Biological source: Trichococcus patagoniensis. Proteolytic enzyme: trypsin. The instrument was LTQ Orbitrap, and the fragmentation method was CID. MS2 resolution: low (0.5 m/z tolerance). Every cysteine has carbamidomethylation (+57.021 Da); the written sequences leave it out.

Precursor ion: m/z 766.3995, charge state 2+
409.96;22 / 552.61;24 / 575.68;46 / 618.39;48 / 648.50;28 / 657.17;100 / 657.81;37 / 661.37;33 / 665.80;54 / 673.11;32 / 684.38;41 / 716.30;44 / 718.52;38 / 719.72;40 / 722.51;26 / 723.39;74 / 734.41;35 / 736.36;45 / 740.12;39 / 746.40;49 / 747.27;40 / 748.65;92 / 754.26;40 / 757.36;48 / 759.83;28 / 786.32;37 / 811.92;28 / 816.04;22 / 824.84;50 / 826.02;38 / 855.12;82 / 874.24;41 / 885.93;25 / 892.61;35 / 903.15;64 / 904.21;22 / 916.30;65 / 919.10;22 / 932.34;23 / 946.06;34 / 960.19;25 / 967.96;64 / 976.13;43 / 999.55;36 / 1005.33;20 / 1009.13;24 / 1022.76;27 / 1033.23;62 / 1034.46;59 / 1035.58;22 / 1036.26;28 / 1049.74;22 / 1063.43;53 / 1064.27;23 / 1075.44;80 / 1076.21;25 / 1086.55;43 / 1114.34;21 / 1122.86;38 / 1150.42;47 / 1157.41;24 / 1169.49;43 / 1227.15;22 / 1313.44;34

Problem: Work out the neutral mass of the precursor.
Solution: With 1.00728 as the proton mass, (m/z − 1.00728) × 2 = 1530.784 Da.

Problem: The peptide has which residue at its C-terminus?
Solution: K, that is, lysine.

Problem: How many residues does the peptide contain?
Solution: 14 amino acid residues.

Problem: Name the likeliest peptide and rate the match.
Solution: FAYSM(+15.99)GIQSILSAK
Confidence: 99%

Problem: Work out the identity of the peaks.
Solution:
575.68	y11++
618.39	y6
657.17	y12++
673.11	b6
746.40	y7
757.36	precursor-H2O++
786.32	b7
916.30	y9
1063.43	y10
1064.27	y10 iso1
1114.34	b10
1150.42	y11
1313.44	y12